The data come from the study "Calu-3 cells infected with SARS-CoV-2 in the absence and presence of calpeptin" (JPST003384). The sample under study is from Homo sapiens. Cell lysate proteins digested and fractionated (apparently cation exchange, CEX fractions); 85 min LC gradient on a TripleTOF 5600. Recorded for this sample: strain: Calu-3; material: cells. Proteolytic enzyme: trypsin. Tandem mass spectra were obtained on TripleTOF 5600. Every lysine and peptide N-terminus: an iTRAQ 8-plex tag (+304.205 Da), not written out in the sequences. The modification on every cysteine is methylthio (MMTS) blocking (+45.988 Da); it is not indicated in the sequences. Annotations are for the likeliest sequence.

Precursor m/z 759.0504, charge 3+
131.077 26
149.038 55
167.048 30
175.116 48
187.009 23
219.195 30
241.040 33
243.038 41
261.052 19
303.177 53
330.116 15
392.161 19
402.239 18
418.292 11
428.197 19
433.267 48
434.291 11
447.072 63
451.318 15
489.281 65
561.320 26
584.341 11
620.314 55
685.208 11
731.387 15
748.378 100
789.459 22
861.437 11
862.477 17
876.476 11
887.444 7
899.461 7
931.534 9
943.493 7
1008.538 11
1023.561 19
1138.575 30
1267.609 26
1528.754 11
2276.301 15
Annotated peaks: 175.116 (y1), 303.177 (y2), 402.239 (y3), 489.281 (y4), 620.314 (y5), 748.378 (y6), 1008.538 (y8), 433.267 (b1), 561.320 (b2), 876.476 (b5), 1023.561 (b6), 1138.575 (b7), 1267.609 (b8)
Best candidate: QQLDSFDEFIQMSVQR - very strong
Modified residues: only the fixed ones; Elemental formula: C92[13C]7H155N26[15N]O32S; Calculated monoisotopic mass: 2274.1257 Da; Error: +1.6 ppm; Protein: DNA-directed RNA polymerase II subunit RPB2 (POLR2B, P30876); Species: Homo sapiens; Observed mass: 2274.129 Da; Stretches of unproven order: L3-S5, F9-I10